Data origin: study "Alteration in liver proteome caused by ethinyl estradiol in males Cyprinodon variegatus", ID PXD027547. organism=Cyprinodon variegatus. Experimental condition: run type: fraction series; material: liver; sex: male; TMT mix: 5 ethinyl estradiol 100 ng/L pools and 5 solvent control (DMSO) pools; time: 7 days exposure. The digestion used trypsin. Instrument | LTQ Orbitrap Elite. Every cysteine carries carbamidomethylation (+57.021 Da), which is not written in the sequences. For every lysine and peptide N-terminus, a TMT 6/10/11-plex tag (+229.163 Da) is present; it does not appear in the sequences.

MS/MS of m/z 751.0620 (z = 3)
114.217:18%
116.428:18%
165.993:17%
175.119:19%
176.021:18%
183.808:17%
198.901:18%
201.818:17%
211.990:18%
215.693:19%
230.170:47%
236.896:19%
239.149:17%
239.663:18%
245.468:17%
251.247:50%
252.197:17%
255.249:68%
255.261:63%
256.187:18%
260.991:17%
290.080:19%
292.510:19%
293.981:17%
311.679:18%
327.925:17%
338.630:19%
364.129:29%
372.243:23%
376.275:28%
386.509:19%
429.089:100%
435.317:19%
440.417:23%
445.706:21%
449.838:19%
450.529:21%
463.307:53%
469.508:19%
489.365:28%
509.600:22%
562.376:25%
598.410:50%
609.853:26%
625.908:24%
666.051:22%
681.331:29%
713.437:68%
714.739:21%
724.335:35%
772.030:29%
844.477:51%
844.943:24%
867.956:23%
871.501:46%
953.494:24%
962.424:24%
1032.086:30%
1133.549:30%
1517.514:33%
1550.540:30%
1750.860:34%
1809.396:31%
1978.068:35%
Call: AALLDMCEGQEELVSK [very strong]
PTMs: only the fixed ones; Elemental formula: C90[13C]8H165N21[15N]2O32S2; Monoisotopic mass: 2250.1642 Da; Error: +0.0 ppm; Bond coverage: 8 of 15; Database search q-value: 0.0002; Protein: Family with sequence similarity 120 member C (A0A3Q2CRZ1); Precursor neutral mass: 2250.164 Da
Explained peaks:
ion	m/z
whole tag	230.170
b2	372.243
y1	376.275
y2	463.307
y3	562.376
b4	598.410
b5	713.437
b6	844.477
b8	1133.549